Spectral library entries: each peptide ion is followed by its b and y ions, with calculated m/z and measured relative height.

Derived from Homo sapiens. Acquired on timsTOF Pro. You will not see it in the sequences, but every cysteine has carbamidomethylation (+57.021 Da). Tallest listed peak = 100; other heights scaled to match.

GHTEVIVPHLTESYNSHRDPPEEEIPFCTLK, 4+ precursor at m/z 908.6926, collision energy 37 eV
1448.682/15 <y24++>|1331.626/53 <y22++>
1313.120/36 <b23++>|1275.084/100 <y21++>
1160.039/70 <y19++>|1136.566/60 <y9>
1135.551/14 <b20++>|977.970/95 <y16++>
970.510/67 <b9>|934.454/55 <y15++>
765.396/52 <y6>|736.399/14 <b7>
730.361/73 <y12++>|657.346/89 <b12++>
637.330/32 <b6>|592.825/62 <b11++>
542.301/45 <b10++>|524.246/34 <b5>
485.759/88 <b9++>|425.178/67 <b4>
383.202/56 <y6++>|361.245/85 <y3>
296.135/79 <b3>

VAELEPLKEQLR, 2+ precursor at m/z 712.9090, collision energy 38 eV
1325.742/14 <y11>|1254.705/7 <y10>
1125.663/7 <y9>|1012.579/24 <y8>
883.536/100 <y7>|786.483/13 <y6>
673.399/13 <y5>|639.335/18 <b6>
545.304/18 <y4>|542.282/14 <b5>
416.262/35 <y3>|413.239/24 <b4>
300.155/31 <b3>|288.203/17 <y2>

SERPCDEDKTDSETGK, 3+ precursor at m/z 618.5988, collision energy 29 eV
989.363/44 <b8>|980.453/13 <y9>
874.336/54 <b7>|865.426/25 <y8>
854.342/26 <b15++>|825.831/29 <b14++>
819.357/28 <y14++>|775.307/29 <b13++>
745.293/85 <b6>|741.307/31 <y13++>
737.331/100 <y7>|710.786/79 <b12++>
692.780/24 <y12++>|667.270/26 <b11++>
636.284/60 <y6>|630.266/25 <b5>
609.756/35 <b10++>|555.251/69 <y10++>
521.257/31 <y5>|495.185/18 <b8++>
490.730/40 <y9++>|437.672/33 <b7++>
434.225/29 <y4>|433.217/33 <y8++>
373.183/18 <b3>|369.169/44 <y7++>
315.637/72 <b5++>|305.182/42 <y3>

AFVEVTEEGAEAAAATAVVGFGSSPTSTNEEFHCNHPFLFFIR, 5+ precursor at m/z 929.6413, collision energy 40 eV
1464.182/36 <y25++>|1350.678/11 <y10>
1312.603/19 <y22++>|1304.600/9 <b13>
1240.576/49 <y20++>|1233.563/21 <b12>
1197.060/51 <y19++>|1148.534/100 <y18++>
1098.010/25 <y17++>|1076.604/38 <y8>
1054.494/9 <y16++>|1033.484/96 <b10>
1003.970/40 <y15++>|962.447/10 <b9>
939.545/64 <y7>|905.425/52 <b8>
882.427/31 <y13++>|776.383/45 <b7>
647.340/23 <b6>|595.827/27 <y9++>
546.292/61 <b5>|470.276/24 <y7++>
447.224/18 <b4>|435.271/39 <y3>
318.181/18 <b3>|288.203/69 <y2>
219.113/39 <b2>

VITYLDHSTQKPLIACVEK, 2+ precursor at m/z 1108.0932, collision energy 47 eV
1609.895/56 <b14>|1286.674/14 <b11>
1158.579/31 <b10>|1057.607/14 <y9>
929.512/40 <y8>|929.473/30 <b8>
705.382/33 <b6>|606.292/100 <y5>
535.254/14 <y4>|375.224/64 <y3>
314.207/81 <b3>

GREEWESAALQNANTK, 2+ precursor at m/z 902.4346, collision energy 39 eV
1257.586/18 <b11>|1129.527/33 <b10>
1017.532/42 <y10>|1016.443/82 <b9>
930.500/21 <y9>|874.369/38 <b7>
788.426/20 <y7>|787.337/41 <b6>
675.342/71 <y6>|658.294/59 <b5>
547.283/100 <y5>|472.215/73 <b4>
433.241/71 <y4>|362.203/61 <y3>

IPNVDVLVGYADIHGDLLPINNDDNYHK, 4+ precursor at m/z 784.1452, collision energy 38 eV
1229.555/14 <y10>|1142.535/40 <y20++>
1132.502/11 <y9>|1070.588/21 <b10>
1032.493/14 <y18++>|1019.418/100 <y8>
953.009/54 <b18++>|907.525/10 <b9>
905.375/45 <y7>|896.467/50 <b17++>
882.919/47 <y15++>|850.503/34 <b8>
839.925/41 <b16++>|814.389/11 <y14++>
791.332/44 <y6>|785.878/42 <y13++>
751.435/44 <b7>|676.305/41 <y5>
638.351/46 <b6>|615.281/79 <y10++>
561.278/12 <y4>|539.282/23 <b5>
510.212/54 <y8++>|453.191/62 <y7++>
447.235/30 <y3>|424.255/23 <b4>
396.170/15 <y6++>|325.187/23 <b3>